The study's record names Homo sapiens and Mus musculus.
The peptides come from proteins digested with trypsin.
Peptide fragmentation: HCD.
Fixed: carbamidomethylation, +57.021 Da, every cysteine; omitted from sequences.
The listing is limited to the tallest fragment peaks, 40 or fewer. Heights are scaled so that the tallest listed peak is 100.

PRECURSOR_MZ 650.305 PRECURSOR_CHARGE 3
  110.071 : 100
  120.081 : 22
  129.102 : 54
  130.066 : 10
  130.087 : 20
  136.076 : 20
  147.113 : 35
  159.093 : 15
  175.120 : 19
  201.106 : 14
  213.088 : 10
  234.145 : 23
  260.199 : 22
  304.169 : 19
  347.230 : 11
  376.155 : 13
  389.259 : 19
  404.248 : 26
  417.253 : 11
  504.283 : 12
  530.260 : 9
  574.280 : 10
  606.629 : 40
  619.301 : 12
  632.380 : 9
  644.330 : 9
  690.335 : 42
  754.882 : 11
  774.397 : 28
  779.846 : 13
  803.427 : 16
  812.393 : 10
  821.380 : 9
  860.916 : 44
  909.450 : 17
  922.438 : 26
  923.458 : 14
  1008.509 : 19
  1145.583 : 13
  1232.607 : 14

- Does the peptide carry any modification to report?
  No modification to report.

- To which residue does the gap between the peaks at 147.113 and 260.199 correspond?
  With a residue mass of 113.084, leucine or isoleucine (L/I) matches the gap of 113.086.

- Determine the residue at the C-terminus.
  Lysine, written K.

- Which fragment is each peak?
  110.071  imm H
129.102  y1-H2O
860.916  y14 2+
147.113  y1
120.081  imm F
260.199  y2
136.076  imm Y
130.087  y1-NH3
1008.509  y8
909.450  y15 2+
1232.607  y10
201.106  a2
376.155  int(PDY)
1145.583  y9
754.882  y12 2+
812.393  y13 2+
574.280  y14 3+
213.088  int(PD)

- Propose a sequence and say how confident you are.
  MPPDYISHFQEQTDLK
Conf.: 90%
Other candidates: n/a